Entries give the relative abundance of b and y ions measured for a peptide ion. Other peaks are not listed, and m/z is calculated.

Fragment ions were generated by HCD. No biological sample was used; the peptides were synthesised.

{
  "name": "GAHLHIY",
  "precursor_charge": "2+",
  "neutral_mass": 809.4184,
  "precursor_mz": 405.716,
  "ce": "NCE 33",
  "mz_array": [129.066, 182.081, 258.638, 266.125, 295.165, 315.180, 341.687, 379.209, 432.224, 516.268, 545.308, 629.352, 682.367],
  "intensity_array": [80, 759, 220, 599, 190, 60, 170, 589, 140, 999, 70, 80, 40],
  "ion": ["b2", "y1", "b5++", "b3", "y2", "b6++", "y5++", "b4", "y3", "b5", "y4", "b6", "y5"]
}

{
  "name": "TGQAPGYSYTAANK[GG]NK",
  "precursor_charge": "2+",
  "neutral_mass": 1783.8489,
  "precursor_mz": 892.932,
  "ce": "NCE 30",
  "mz_array": [159.076, 261.156, 287.135, 358.172, 503.294, 617.337, 675.310, 688.374, 714.349, 749.868, 759.411, 762.342, 860.458, 925.405, 1023.522, 1110.554, 1273.617, 1330.639, 1427.691, 1498.729],
  "intensity_array": [50, 70, 599, 360, 70, 130, 90, 130, 999, 260, 170, 50, 260, 30, 190, 380, 80, 120, 889, 50],
  "ion": ["b2", "y2", "b3", "b4", "y3", "y4", "b7", "y5", "y12++", "y13++", "y6", "b8", "y7", "b9", "y8", "y9", "y10", "y11", "y12", "y13"]
}

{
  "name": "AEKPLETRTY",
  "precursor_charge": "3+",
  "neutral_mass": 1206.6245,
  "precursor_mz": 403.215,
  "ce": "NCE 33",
  "mz_array": [182.081, 201.087, 283.129, 329.182, 426.235, 439.230, 440.232, 504.280, 539.319, 540.278, 568.801, 669.320, 782.404, 879.457],
  "intensity_array": [80, 130, 70, 20, 60, 130, 440, 200, 70, 919, 20, 649, 290, 999],
  "ion": ["y1", "b2", "y2", "b3", "b4", "y3", "y7++", "y8++", "b5", "y4", "y9++", "y5", "y6", "y7"]
}

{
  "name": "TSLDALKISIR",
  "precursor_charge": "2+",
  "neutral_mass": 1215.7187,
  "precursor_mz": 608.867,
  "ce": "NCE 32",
  "mz_array": [175.119, 189.087, 288.203, 302.171, 308.711, 365.253, 375.235, 400.771, 417.198, 458.285, 488.235, 488.319, 514.827, 558.343, 601.319, 616.414, 729.498, 800.535, 842.498, 915.562, 929.530, 1028.646, 1115.678],
  "intensity_array": [270, 609, 70, 50, 60, 50, 490, 270, 270, 480, 170, 759, 949, 689, 80, 999, 549, 509, 50, 769, 20, 290, 40],
  "ion": ["y1", "b2", "y2", "b3", "y5++", "y6++", "y3", "y7++", "b4", "y8++", "b5", "y4", "y9++", "y10++", "b6", "y5", "y6", "y7", "b8", "y8", "b9", "y9", "y10"]
}

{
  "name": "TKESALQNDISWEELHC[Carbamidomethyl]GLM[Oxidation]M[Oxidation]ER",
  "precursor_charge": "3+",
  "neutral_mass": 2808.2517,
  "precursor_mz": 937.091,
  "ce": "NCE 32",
  "mz_array": [175.119, 230.150, 304.162, 359.193, 446.225, 451.197, 517.262, 533.217, 589.759, 598.232, 630.346, 654.281, 711.316, 718.802, 751.860, 768.338, 811.842, 816.381, 855.358, 872.447, 911.900, 928.369, 941.453, 969.413, 987.474, 1026.435, 1049.979, 1065.427, 1090.464, 1100.558, 1106.521, 1147.006, 1178.511, 1182.525, 1187.590, 1226.041, 1290.562, 1307.554, 1436.597, 1502.712, 1631.755, 1709.708, 1744.839],
  "intensity_array": [240, 999, 100, 799, 180, 80, 400, 380, 160, 120, 420, 60, 40, 60, 60, 400, 140, 40, 260, 120, 160, 639, 120, 180, 240, 420, 340, 500, 280, 120, 100, 280, 160, 200, 140, 280, 380, 100, 80, 80, 80, 100, 80],
  "ion": ["y1", "b2", "y2", "b3", "b4", "y3", "b5", "y8++", "y9++", "y4", "b6", "y10++", "y5", "y11++", "b13++", "y6", "y12++", "b14++", "y13++", "b8", "y14++", "y7", "b16++", "y15++", "b9", "y16++", "b18++", "y8", "y17++", "b10", "b19++", "y18++", "y9", "y19++", "b11", "y20++", "y21++", "y10", "y11", "b13", "b14", "y13", "b15"]
}

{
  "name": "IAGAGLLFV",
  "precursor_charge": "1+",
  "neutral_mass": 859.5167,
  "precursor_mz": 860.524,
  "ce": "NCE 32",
  "mz_array": [185.128, 242.150, 265.155, 313.187, 370.208, 378.239, 483.293, 596.377, 743.445],
  "intensity_array": [40, 180, 140, 70, 949, 40, 999, 160, 40],
  "ion": ["b2", "b3", "y2", "b4", "b5", "y3", "b6", "b7", "b8"]
}

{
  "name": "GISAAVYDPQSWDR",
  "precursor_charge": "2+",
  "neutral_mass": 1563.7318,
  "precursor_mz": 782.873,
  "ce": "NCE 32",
  "mz_array": [171.113, 175.119, 258.145, 290.146, 329.182, 400.219, 476.225, 499.287, 788.369, 903.396, 1066.459, 1165.527, 1236.564, 1307.601, 1394.634],
  "intensity_array": [150, 170, 90, 20, 90, 110, 20, 10, 999, 190, 450, 230, 160, 30, 20],
  "ion": ["b2", "y1", "b3", "y2", "b4", "b5", "y3", "b6", "y6", "y7", "y8", "y9", "y10", "y11", "y12"]
}

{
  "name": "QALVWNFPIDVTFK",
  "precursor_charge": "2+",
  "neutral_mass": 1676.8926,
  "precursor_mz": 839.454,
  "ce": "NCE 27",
  "mz_array": [147.113, 200.103, 294.181, 313.187, 395.229, 412.255, 494.297, 598.335, 609.324, 633.830, 683.364, 712.378, 722.408, 739.906, 819.461, 859.446, 966.529, 1080.572, 1266.652, 1365.720, 1478.804],
  "intensity_array": [30, 280, 60, 729, 330, 280, 110, 60, 80, 50, 10, 40, 20, 10, 699, 40, 390, 559, 999, 330, 110],
  "ion": ["y1", "b2", "y2", "b3", "y3", "b4", "y4", "b5", "y5", "y10++", "y11++", "b6", "y6", "y12++", "y7", "b7", "y8", "y9", "y10", "y11", "y12"]
}